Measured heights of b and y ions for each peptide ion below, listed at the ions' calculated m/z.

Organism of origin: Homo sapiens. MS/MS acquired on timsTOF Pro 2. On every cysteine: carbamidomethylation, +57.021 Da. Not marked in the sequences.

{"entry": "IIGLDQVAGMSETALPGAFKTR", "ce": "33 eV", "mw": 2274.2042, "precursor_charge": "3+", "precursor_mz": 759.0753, "peaks": [[227.175, 0.238, "b2"], [284.197, 0.244, "b3"], [340.198, 0.262, "y6²⁺"], [388.724, 0.339, "y7²⁺"], [397.281, 0.137, "b4"], [404.262, 0.131, "y3"], [480.785, 0.131, "y9²⁺"], [512.308, 0.202, "b5"], [531.309, 0.268, "y10²⁺"], [551.330, 0.143, "y4"], [595.830, 0.435, "y11²⁺"], [622.367, 0.119, "y5"], [639.346, 0.119, "y12²⁺"], [640.366, 0.268, "b6"], [679.389, 0.167, "y6"], [704.866, 0.274, "y13²⁺"], [733.377, 0.500, "y14²⁺"], [739.435, 0.155, "b7"], [768.896, 0.756, "y15²⁺"], [776.441, 0.815, "y7"], [810.472, 0.065, "b8"], [818.430, 0.494, "y16²⁺"], [867.493, 0.161, "b9"], [882.459, 0.143, "y17²⁺"], [889.525, 0.077, "y8"], [939.973, 0.327, "y18²⁺"], [960.562, 0.119, "y9"], [996.515, 0.143, "y19²⁺"], [998.534, 0.060, "b10"], [1025.025, 1.000, "y20²⁺"], [1061.610, 0.310, "y10"], [1081.567, 0.137, "y21²⁺"], [1085.566, 0.131, "b11"], [1277.685, 0.125, "y12"], [1386.693, 0.060, "b14"], [1465.747, 0.161, "y14"]]}

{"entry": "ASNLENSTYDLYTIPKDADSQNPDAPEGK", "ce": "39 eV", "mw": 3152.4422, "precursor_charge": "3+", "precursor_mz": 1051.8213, "peaks": [[357.177, 0.762, "y7²⁺"], [386.203, 0.206, "b4"], [430.230, 0.651, "y4"], [501.267, 0.683, "y5"], [515.246, 0.857, "b5"], [629.289, 0.413, "b6"], [713.346, 0.159, "y7"], [716.321, 0.444, "b7"], [784.863, 0.730, "y15²⁺"], [841.405, 0.159, "y16²⁺"], [891.929, 1.000, "y17²⁺"], [955.448, 0.825, "y9"], [973.461, 0.841, "y18²⁺"], [1030.003, 0.746, "y19²⁺"], [1087.516, 0.175, "y20²⁺"], [1164.037, 0.397, "b21²⁺"], [1169.048, 0.159, "y21²⁺"], [1208.543, 0.175, "b11"], [1219.572, 0.159, "y22²⁺"], [1221.059, 0.444, "b22²⁺"], [1263.088, 0.190, "y23²⁺"], [1320.109, 0.825, "y24²⁺"], [1343.571, 0.159, "y13"], [1362.617, 0.206, "b25²⁺"], [1384.630, 0.587, "y25²⁺"], [1498.194, 0.810, "y27²⁺"], [1568.719, 0.793, "y15"], [1585.738, 0.206, "b14"]]}

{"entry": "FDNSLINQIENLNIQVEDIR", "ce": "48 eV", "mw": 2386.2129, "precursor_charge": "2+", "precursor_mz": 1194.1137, "peaks": [[403.230, 0.635, "y3"], [532.273, 1.000, "y4"], [872.484, 0.622, "y7"], [986.527, 0.297, "y8"], [1099.611, 0.284, "y9"], [1342.696, 0.527, "y11"]]}